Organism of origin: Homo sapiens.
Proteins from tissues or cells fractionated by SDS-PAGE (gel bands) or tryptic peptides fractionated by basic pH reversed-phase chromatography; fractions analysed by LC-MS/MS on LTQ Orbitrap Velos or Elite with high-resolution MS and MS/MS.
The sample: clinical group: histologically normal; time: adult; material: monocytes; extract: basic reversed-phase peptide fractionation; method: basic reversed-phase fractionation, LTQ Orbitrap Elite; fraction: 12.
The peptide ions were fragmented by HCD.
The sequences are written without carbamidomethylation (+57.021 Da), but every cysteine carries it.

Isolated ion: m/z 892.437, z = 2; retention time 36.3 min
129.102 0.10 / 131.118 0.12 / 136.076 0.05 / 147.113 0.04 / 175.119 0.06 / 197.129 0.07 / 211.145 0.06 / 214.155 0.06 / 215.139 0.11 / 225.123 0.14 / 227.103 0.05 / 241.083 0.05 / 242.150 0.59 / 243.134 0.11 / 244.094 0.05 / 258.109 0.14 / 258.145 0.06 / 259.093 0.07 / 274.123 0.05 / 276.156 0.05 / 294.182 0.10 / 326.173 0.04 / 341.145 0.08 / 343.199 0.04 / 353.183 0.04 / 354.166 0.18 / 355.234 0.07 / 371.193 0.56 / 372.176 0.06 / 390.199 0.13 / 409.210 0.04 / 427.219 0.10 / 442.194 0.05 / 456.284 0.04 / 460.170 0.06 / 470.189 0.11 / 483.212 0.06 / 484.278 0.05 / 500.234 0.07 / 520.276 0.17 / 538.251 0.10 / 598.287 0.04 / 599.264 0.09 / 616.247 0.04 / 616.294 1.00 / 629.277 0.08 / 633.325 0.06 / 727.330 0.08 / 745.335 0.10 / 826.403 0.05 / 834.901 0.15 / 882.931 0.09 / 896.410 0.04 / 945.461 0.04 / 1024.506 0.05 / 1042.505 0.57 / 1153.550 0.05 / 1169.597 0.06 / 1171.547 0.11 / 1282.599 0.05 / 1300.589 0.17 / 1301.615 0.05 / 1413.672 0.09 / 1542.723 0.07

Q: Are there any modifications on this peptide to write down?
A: No, nothing to report.

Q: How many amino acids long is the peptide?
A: It has 15 residues.

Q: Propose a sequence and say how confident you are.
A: LQEIEEPSLEPENEK
Match confidence: 0.99

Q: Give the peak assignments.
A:
147.113: y1
276.156: y2
390.199: y3
616.294: y5
745.335: y6
945.461: y8
1042.505: y9
1171.547: y10
1300.589: y11
1413.672: y12
1542.723: y13
242.150: b2
371.193: b3
484.278: b4
129.102: y1-H2O
258.145: y2-H2O
598.287: y5-H2O
599.264: y5-NH3
727.330: y6-H2O
225.123: b2-NH3
353.183: b3-H2O
354.166: b3-NH3
214.155: a2
343.199: a3
456.284: a4
215.139: internal EI-CO
227.103: internal EP
241.083: internal EE-H2O
243.134: internal EI
244.094: internal EN
258.109: internal QE
259.093: internal EE
341.145: internal PEN
372.176: internal EIE
427.219: internal EPSL
470.189: internal EPEN
500.234: internal QEIE

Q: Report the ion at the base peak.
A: Identity of m/z 616.294: y5 - the last 5 residues (PENEK), charge 1+.

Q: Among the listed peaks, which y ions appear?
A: y1, y2, y3, y5, y6, y8, y9, y10, y11, y12 and y13.